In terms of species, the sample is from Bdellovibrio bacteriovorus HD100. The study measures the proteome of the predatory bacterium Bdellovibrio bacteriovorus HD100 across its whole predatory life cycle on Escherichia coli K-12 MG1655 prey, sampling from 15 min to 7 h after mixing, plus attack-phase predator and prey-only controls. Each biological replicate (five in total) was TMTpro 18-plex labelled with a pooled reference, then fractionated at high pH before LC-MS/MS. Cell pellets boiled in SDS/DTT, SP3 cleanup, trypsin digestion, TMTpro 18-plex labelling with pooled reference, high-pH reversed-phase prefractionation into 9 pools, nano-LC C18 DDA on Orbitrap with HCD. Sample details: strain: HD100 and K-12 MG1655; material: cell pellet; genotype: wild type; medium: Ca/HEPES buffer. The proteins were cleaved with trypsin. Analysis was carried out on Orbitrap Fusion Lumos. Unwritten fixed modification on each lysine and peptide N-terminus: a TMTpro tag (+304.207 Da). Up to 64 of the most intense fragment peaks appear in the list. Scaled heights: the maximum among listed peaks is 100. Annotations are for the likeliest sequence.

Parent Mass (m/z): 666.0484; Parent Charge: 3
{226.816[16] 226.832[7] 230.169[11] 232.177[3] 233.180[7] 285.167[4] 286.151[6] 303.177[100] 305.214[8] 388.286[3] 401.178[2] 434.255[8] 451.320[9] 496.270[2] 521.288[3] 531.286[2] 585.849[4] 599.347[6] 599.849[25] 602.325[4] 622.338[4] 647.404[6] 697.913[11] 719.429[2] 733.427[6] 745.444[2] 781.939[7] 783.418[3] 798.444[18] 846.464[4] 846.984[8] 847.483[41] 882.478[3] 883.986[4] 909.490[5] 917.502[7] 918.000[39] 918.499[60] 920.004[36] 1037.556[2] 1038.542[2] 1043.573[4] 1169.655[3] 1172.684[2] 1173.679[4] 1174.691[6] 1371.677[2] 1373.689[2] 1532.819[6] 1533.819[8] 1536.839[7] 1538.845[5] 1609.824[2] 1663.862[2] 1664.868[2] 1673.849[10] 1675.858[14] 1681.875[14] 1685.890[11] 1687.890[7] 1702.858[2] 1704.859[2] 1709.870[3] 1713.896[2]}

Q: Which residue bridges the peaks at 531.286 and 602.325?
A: For a gap of 71.039, the match is alanine (A), with residue mass 71.037.

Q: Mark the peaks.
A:
mz,ion
285.167,y2-H2O
286.151,y2-NH3
303.177,y2
305.214,intact tag
401.178,y3-NH3
434.255,b1
521.288,b2
531.286,y4
599.849,b6^2
602.325,y5
622.338,b3
697.913,b8^2
733.427,b9^2
781.939,y12^2
798.444,y7
847.483,b11^2

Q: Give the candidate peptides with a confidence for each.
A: ESTGSKPVALDQR
Probability: 0.99

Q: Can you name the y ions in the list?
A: y2, y4, y5, y7 and y12.

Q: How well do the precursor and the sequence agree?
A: By calculation the m/z is 666.0488, which means an error of -0.6 ppm.

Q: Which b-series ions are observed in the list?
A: b1, b2, b3, b6, b8, b9 and b11.

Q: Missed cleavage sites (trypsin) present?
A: No missed cleavages.